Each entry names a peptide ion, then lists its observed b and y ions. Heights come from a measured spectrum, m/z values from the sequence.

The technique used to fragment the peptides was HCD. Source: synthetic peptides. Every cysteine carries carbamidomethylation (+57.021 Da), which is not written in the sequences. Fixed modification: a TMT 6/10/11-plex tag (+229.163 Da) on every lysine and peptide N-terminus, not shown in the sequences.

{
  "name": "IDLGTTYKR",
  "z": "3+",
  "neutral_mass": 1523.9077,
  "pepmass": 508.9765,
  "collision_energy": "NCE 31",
  "mzs": [175.119,266.692,343.254,348.224,398.748,449.271,458.281,477.782,534.324,571.365,591.838,628.387,675.905,729.434,830.482,954.557],
  "intensities": [24,2,6,3,3,2,61,3,100,4,12,9,21,5,3,1],
  "ion": ["y1","y2++","b1","y3++","y4++","y5++","b2","y6++","y7++","b3","y8++","b4","b8++","b5","b6","y6"]
}

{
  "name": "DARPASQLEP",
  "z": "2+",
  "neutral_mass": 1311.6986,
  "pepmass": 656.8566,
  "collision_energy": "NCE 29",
  "mzs": [116.071,345.197,478.262,534.804,572.335,599.325,955.516,968.516,1068.600,1197.642],
  "intensities": [11,10,5,11,3,100,1,6,2,5],
  "ion": ["y1","b1","b7++","b8++","b3","b9++","b7","y9","b8","b9"]
}

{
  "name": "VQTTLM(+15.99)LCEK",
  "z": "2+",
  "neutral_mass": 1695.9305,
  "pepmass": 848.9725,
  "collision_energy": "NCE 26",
  "mzs": [329.239,376.276,457.297,505.318,558.345,659.393,665.349,772.477,778.433,919.512,925.468,1032.596,1038.552,1139.600,1240.648,1321.669,1368.706],
  "intensities": [100,62,56,21,28,34,35,34,38,23,23,17,18,21,28,22,42],
  "ion": ["b1","y1","b2","y2","b3","b4","y3","b5","y4","b6","y5","b7","y6","y7","y8","b9","y9"]
}

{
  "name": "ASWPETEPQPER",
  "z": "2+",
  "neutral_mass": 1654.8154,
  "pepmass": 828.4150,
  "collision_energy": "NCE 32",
  "mzs": [175.119,301.207,388.239,401.214,529.273,541.759,574.319,626.326,634.799,671.371,755.368,800.414,856.416,901.462,985.458,1030.504,1082.511,1127.557,1255.616,1268.591,1355.623,1481.711],
  "intensities": [31,38,53,16,1,3,68,99,1,1,6,22,25,13,6,64,100,2,23,20,36,12],
  "ion": ["y1","b1","b2","y3","y4","y9++","b3","y5","y10++","b4","y6","b5","y7","b6","y8","b7","y9","b8","b9","y10","y11","b11"]
}

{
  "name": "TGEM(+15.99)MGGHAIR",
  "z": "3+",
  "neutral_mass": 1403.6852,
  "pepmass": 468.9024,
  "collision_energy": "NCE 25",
  "mzs": [175.119,248.653,277.164,288.203,305.675,359.240,371.195,388.239,444.713,496.299,517.282,523.733,553.320,559.252,610.342,615.794,664.317,741.382,795.358,852.379,909.401],
  "intensities": [21,27,18,12,32,34,25,12,16,23,68,23,39,18,100,11,66,39,7,4,7],
  "ion": ["y1","y4++","y5++","y2","y6++","y3","y7++","b2","y8++","y4","b3","b8++","y5","b9++","y6","b10++","b4","y7","b5","b6","b7"]
}

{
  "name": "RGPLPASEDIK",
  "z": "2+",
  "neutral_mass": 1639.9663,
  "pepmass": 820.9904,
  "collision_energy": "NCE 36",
  "mzs": [376.276,386.271,443.293,489.360,540.346,576.814,604.387,633.356,653.430,733.429,820.461,988.551,1037.594,1101.635,1152.621,1198.688,1255.710,1265.705],
  "intensities": [64,39,6,100,2,18,11,2,11,7,10,26,8,2,94,8,25,7],
  "ion": ["y1","b1","b2","y2","b3","b9++","y3","b10++","b4","y4","y5","y7","b8","y8","b9","y9","y10","b10"]
}

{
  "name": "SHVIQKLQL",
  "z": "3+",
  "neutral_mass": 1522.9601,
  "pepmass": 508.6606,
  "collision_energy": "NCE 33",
  "mzs": [132.102,227.634,260.160,277.168,317.202,333.710,373.245,397.740,454.261,486.326,553.330,576.369,632.911,666.414,696.940,730.502,858.561,971.645],
  "intensities": [3,19,8,49,4,25,3,26,100,14,58,42,27,11,3,12,18,5],
  "ion": ["y1","b2++","y2","b3++","b1","b4++","y3","b5++","b2","y6++","b3","b6++","b7++","b4","b8++","y4","y5","y6"]
}

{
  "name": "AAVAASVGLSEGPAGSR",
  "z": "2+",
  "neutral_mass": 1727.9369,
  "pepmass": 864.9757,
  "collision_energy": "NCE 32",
  "mzs": [175.119,262.151,301.207,319.172,372.244,390.210,471.313,487.262,542.350,544.284,613.387,673.326,700.419,760.358,799.488,873.442,930.464,969.593,1029.532,1056.625,1116.564,1185.668,1187.601,1242.689,1258.639,1357.707,1410.779,1428.744,1467.800,1554.833],
  "intensities": [19,3,62,6,95,2,100,10,70,94,51,8,42,18,21,9,48,24,21,13,42,21,50,17,81,39,4,41,2,7],
  "ion": ["y1","y2","b1","y3","b2","y4","b3","y5","b4","y6","b5","y7","b6","y8","b7","y9","y10","b9","y11","b10","y12","b11","y13","b12","y14","y15","b14","y16","b15","b16"]
}

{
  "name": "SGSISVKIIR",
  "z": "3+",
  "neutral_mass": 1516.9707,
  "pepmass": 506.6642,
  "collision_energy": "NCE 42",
  "mzs": [175.119,288.203,317.202,374.224,379.776,401.287,429.310,461.256,472.826,529.368,559.353,572.884,574.340,601.395,615.895,661.372,672.437,758.545,760.440,857.613,944.645,1057.729,1201.783],
  "intensities": [77,7,8,5,2,4,2,35,6,3,100,4,18,16,29,23,21,4,10,2,9,2,3],
  "ion": ["y1","y2","b1","b2","y4++","y3","y5++","b3","y6++","y7++","b7++","y8++","b4","y9++","b8++","b5","b9++","y4","b6","y5","y6","y7","y9"]
}

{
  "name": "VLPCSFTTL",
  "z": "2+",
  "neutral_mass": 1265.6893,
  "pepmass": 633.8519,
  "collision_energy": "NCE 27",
  "mzs": [132.102,233.150,329.239,334.197,442.323,699.406,786.438,825.381,933.507,1034.554,1135.602],
  "intensities": [5,92,6,22,56,44,70,8,100,81,5],
  "ion": ["y1","y2","b1","y3","b2","b4","b5","y7","b6","b7","b8"]
}